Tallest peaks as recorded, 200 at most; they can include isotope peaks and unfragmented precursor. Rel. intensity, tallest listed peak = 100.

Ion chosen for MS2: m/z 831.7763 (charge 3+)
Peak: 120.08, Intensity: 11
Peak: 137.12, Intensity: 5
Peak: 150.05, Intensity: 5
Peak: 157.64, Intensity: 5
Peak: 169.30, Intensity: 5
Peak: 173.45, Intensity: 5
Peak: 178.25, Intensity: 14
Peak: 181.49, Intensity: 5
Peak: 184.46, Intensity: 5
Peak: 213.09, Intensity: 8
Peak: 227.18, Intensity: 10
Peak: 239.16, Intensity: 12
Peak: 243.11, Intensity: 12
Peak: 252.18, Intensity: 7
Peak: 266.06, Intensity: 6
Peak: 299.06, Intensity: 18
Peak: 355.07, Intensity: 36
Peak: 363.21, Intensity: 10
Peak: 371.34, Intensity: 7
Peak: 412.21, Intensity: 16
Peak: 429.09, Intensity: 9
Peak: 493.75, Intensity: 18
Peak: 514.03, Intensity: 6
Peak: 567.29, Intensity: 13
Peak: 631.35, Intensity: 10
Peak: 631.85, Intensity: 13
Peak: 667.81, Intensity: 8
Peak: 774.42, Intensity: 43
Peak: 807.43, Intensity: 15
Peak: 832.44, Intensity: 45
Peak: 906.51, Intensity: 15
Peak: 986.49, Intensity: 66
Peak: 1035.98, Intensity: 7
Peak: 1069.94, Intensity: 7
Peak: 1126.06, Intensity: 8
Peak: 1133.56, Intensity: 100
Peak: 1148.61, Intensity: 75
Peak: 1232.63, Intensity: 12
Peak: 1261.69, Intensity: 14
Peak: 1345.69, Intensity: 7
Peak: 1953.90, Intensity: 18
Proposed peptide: IDTHNIIVNQLVFPDPEK[Label:13C(6)15N(2)]PC[Carbamidomethyl]K[Label:13C(6)15N(2)]
Reliability: highly likely
Modified residues: a heavy SILAC label on K18, carbamidomethylation on C20 and a heavy SILAC label on K21; Molecular formula: C99[13C]12H177N25[15N]4O33S; Calculated monoisotopic mass: 2492.3068 Da; Precursor error: +0.1 ppm; Bond coverage: 8 of 20; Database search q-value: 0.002; From protein: ATPase GET3 (GET3, O43681); Residues: 270-290; Species: Homo sapiens; Residues whose order the peaks leave open: I1-I7, N9-Q10, P14-D15, P16-K18, P19-K21
Marked peaks: y3+ +PC[Carbamidomethyl]K[Label:13C(6)15N(2)] at 412.21 | y6+ +PEK[Label:13C(6)15N(2)] at 774.42 | y8+ +PD at 986.49 | y8++ at 493.75 | y9+ +F at 1133.56 | y9++ at 567.29 | y10+ +V at 1232.63 | b7+ at 807.43 | b8+ +V at 906.51 | b10+ +NQ at 1148.61 | b11+ +L at 1261.69 | b11++ at 631.35 | y1-H2O+ at 137.12 | int(PD) at 213.09 | int(II) at 227.18 | int(NQ) at 243.11 | int(PEK[Label:13C(6)15N(2)]) at 363.21 | immonium F at 120.08

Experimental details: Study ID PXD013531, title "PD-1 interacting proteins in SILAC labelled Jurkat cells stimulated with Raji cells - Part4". organism=Homo sapiens. Experimental condition: strain: Jurkat T cells with heavy-labelled Raji B cells; material: PD-1-OST affinity-purified complexes from cell lysate; extract: Strep-Tactin affinity purification. Proteolysis: trypsin. Data were collected on Orbitrap Fusion Lumos. Fragment peaks have been charge-reduced to 1+ wherever their charge could be determined.